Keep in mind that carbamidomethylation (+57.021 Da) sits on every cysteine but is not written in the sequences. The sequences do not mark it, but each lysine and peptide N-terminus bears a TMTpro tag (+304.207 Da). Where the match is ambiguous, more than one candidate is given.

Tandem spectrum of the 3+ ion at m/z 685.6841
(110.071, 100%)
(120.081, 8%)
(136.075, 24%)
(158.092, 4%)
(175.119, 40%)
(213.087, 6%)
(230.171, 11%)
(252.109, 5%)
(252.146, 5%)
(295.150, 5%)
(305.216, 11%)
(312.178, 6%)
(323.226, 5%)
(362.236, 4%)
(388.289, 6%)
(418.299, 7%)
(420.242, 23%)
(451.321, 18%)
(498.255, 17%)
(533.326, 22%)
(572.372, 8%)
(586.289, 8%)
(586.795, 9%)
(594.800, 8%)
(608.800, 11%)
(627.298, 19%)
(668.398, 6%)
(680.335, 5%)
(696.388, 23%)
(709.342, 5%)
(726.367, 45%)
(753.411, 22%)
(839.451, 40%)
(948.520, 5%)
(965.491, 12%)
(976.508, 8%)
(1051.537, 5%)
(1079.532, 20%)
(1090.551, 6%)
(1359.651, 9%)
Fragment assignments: {"y(1) +R": 175.119, "y(2) +H": 312.178, "y(3) +W": 498.255, "y(4) +E": 627.298, "y(5) +V": 726.367, "y(6) +L": 839.451, "y(7) +H": 976.508, "y(8) +N": 1090.551, "y(11) +GPD": 1359.651, "y(11)²⁺": 680.335, "b(1) +D": 420.242, "b(2) +L": 533.326, "b(3) +Y": 696.388, "b(4) +G": 753.411, "b(6) +PD": 965.491, "b(7) +N": 1079.532, "b(8)²⁺ +H": 608.800, "y(1)-NH3": 158.092, "y(2)-NH3": 295.150, "y(5)-NH3": 709.342, "a(3)": 668.398, "a(7)": 1051.537, "int(PD)": 213.087, "int(NH)": 252.109, "Imm-H": 110.071, "Imm-Y": 136.075, "tag ion": 305.216}
Peptide candidates:
* DLYGPDNHLVEWHR: 99%
Theoretical neutral mass: 2054.0295 Da; Error: +0.5 ppm; Explained intensity: 83%; Precursor neutral mass: 2054.030 Da; Residues the ladder does not order: P5-D6

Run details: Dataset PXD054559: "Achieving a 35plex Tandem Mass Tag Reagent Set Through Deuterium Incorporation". Origin (species): Homo sapiens. Proteins were digested with trypsin. Fragmentation method: HCD.